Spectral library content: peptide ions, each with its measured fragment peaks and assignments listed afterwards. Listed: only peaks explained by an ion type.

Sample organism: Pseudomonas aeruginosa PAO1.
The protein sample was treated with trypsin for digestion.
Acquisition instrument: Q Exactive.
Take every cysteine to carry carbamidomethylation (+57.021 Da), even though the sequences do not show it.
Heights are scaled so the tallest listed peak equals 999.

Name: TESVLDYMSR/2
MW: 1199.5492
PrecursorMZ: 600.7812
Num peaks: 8
175.118 306 y1
203.102 684 a2
231.096 605 b2
300.120 171 b3-18
556.253 623 y4
671.280 227 y5
784.364 567 y6
970.463 999 y8
ID confidence: firm, 99%

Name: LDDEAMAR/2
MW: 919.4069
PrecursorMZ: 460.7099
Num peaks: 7
175.120 349 y1
201.123 477 a2
229.118 108 b2
448.232 585 y4
577.275 256 y5
692.305 770 y6
807.320 999 y7
ID confidence: firm, 99%

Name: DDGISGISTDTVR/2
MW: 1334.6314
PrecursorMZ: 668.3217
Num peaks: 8
175.119 137 y1
231.061 395 b2
288.081 608 b3
373.169 95 internal DGIS
375.233 108 y3
678.343 149 y6
848.442 458 y8
935.474 999 y9
ID confidence: firm, 99%

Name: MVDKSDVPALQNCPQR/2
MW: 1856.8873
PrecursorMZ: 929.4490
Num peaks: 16
175.119 29 y1
203.121 54 a2
226.118 110 internal PQ
231.115 34 b2
244.129 116 internal DK
346.140 35 b3
400.231 50 y3
446.188 35 internal DKSD
676.294 132 b6
775.358 106 b7
915.449 50 y7
1083.534 999 y9
1182.599 138 y10
1297.620 63 y11
1384.671 255 y12
1627.795 44 y14
ID confidence: firm, 99%